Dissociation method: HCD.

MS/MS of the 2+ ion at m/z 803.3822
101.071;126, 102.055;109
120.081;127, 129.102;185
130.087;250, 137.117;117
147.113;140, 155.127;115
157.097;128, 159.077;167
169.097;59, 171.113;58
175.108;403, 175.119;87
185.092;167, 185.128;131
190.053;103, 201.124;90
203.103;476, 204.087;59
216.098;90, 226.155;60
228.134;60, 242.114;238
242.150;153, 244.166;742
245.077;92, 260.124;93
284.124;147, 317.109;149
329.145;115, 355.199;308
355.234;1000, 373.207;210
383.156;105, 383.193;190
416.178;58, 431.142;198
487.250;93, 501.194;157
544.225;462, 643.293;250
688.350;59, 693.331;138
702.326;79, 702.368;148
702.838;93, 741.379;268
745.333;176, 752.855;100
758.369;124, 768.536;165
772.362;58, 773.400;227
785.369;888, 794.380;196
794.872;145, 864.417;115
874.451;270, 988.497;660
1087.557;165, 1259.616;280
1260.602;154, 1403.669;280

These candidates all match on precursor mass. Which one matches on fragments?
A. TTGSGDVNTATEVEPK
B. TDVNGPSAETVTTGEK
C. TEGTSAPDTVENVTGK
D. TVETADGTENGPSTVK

Answer: A
b and y ions that find a matching peak: 14 for A, 3 for B, 3 for C and 4 for D.

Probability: 99%
Peak assignments:
244.166,y2
988.497,y9
203.103,b2
175.108,a2
355.199,y3-H2O
1259.616,y12
1403.669,y14
874.451,y8
130.087,y1-NH3
242.114,b3-H2O
773.400,y7
373.207,y3
794.380,precursor-H2O^2
129.102,y1-H2O
159.077,TG internal
185.092,b2-H2O
1087.557,y10
501.194,b6-H2O
317.109,GSGD internal
702.368,y6
794.872,precursor-NH3^2
147.113,y1
693.331,y14-H2O^2
329.145,b4-H2O
102.055,imm E
752.855,y15^2
260.124,b3
216.098,NT internal
702.326,y14^2
226.155,y2-H2O